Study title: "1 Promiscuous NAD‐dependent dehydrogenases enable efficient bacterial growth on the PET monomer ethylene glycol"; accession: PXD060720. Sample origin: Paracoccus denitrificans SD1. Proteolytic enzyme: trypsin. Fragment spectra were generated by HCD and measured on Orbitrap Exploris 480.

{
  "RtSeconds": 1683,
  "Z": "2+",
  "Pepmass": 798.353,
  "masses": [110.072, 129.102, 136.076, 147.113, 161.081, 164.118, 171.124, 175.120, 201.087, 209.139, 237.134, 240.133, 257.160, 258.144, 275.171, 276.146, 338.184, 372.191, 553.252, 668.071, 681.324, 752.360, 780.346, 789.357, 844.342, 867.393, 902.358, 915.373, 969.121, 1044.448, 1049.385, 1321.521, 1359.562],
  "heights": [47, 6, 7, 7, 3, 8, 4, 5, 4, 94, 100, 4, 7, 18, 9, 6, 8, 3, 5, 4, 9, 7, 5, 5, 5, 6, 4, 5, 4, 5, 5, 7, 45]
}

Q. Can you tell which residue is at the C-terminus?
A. Lysine, written K.

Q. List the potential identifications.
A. HVTFEDDAGAYDQK, very strong

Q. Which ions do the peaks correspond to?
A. 110.072: imm H, 129.102: y1-H2O, 136.076: imm Y, 147.113: y1, 209.139: a2, 237.134: b2, 257.160: y2-H2O, 258.144: y2-NH3, 275.171: y2, 338.184: b3, 372.191: y3-H2O, 553.252: y4, 681.324: y6, 752.360: y7, 789.357: p-H2O++, 844.342: b7, 867.393: y8, 915.373: b8, 1321.521: b12, 1359.562: y12

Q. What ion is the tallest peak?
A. The ion observed at m/z 237.134 is b2. It represents the first 2 residues (HV), charge 1+.

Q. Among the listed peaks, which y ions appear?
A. y1, y2, y4, y6, y7, y8 and y12.

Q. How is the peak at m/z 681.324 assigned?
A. The ion y6 gives the peak at m/z 681.324; it corresponds to the last 6 residues (GAYDQK), charge 1+.